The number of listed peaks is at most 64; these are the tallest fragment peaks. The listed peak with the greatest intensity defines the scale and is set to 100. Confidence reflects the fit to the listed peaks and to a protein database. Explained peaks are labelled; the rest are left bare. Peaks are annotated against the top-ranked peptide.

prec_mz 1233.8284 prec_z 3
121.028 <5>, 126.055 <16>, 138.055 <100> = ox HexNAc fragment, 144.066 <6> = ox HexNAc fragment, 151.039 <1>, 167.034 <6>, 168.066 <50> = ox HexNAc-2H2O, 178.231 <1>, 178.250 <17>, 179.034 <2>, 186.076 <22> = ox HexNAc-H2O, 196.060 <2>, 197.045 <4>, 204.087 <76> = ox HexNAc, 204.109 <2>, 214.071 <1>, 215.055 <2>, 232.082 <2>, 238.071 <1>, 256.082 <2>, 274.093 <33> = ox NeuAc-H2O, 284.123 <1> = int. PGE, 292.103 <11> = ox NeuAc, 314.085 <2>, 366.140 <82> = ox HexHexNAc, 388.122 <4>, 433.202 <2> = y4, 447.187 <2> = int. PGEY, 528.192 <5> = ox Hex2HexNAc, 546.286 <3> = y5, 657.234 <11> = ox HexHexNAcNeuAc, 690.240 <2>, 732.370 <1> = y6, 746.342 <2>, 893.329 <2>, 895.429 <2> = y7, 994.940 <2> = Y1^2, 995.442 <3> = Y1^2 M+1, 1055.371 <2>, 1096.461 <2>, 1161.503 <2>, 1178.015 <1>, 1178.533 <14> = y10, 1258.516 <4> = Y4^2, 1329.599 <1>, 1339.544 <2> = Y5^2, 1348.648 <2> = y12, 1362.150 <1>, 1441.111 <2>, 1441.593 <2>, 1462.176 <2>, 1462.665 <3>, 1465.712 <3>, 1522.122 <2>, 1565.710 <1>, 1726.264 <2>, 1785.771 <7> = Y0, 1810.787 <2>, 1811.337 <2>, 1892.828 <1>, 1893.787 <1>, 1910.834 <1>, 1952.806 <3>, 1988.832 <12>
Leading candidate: N[Glycan:HexNAc4Hex5NeuAc1]YC[Carbamidomethyl]GLPGEYWLGNDK [highly likely, 90%]
Modifications: an N-glycan of composition HexNAc4Hex5NeuAc1 on N1 and carbamidomethylation on C3; Matched intensity: 78%; Protein: Fibrinogen beta chain (FGB, P02675); Organism: Homo sapiens; Observed mass: 3698.463 Da

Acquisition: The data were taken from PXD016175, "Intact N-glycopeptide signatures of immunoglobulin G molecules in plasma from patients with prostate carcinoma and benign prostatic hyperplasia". Sampled organism(s): Homo sapiens. Cleavage enzyme: trypsin. Acquisition: HCD on Orbitrap Fusion Lumos.